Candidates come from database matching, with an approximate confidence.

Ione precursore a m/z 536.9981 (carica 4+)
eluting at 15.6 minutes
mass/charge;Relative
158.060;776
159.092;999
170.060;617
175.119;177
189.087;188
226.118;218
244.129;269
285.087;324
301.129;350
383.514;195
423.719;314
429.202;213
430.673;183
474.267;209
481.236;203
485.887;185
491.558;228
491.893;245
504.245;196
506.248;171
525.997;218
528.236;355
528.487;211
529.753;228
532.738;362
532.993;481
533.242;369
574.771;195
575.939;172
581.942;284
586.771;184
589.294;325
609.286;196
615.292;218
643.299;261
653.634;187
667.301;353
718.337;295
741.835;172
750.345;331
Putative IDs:
* WDTN[Deamidated]KVDHHTDKYENNK, fairly confident, 90%
* WDTNKVDHHTDKYENNK as its M+1 isotope, doubtful, 10%
Modifications: deamidation on N4 | Monoisotopic mass: 2143.9559 Da | Explained intensity: 43% | Backbone bonds with an ion: 8 of 16 | From protein: Coagulation factor XIII A chain (F13A1, P00488) | Protein positions: 58-74 | Residues whose order the peaks leave open: T3-K5, V6-D7, T10-K12, E14-K17
Marked peaks (top candidate): 504.245: y4 | 667.301: y5 | 506.248: y8(2+) | 574.771: y9(2+) | 383.514: y9(3+) | 643.299: y10(2+) | 429.202: y10(3+) | 750.345: y12(2+) | 615.292: y15(3+) | 653.634: y16(3+) | 244.129: y2-NH3 | 741.835: y12-NH3(2+) | 532.738: parent-NH3(4+) | 159.092: W immonium | 532.993: parent-NH3(4+) 13C | 533.242: parent-NH3(4+) 13C2

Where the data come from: Organism: Homo sapiens. Sample details: material: peripheral blood mononuclear cell nuclear extract; treatment: none (nuclear proteome); extract: nuclear extract, FASP digest; method: label-free, SAX fractionation; fraction: SAX pH 6. The protease here was trypsin. Peptides were fragmented with HCD.